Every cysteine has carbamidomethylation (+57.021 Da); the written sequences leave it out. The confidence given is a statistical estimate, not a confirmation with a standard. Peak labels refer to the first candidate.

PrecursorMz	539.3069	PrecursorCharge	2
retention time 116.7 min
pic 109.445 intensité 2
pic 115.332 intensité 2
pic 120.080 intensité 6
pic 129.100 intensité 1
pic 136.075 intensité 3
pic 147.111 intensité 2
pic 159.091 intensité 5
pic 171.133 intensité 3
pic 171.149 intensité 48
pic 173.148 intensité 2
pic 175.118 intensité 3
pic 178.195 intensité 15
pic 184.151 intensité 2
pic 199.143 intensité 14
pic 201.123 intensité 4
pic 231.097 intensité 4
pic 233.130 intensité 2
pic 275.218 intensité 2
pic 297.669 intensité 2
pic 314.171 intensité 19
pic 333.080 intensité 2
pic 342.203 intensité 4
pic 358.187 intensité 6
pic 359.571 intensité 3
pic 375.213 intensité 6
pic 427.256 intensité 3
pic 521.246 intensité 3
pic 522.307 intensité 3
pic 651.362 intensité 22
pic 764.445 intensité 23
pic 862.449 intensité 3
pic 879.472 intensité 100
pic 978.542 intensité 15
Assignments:
Y immonium	136.075
W immonium	159.091
a2	171.149
b2	199.143
b3	314.171
int(DLL)	342.203
y2-NH3	358.187
y2	375.213
b4	427.256
y3-NH3	521.246
y4	651.362
y5	764.445
y6-NH3	862.449
y6	879.472
y7	978.542
Putative IDs: {"VVDLLYWR[+14.0157]": "70%"}
Measured neutral mass: 1076.599 Da

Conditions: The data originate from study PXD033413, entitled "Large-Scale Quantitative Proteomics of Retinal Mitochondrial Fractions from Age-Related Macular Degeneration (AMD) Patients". Organism(s): Homo sapiens. The sample: material: retinal pigment epithelium, organelle-enriched fraction; clinical group: early AMD (Minnesota Grading System stage 2). The digestion used trypsin. The experiment used Orbitrap Fusion Lumos as its mass spectrometer.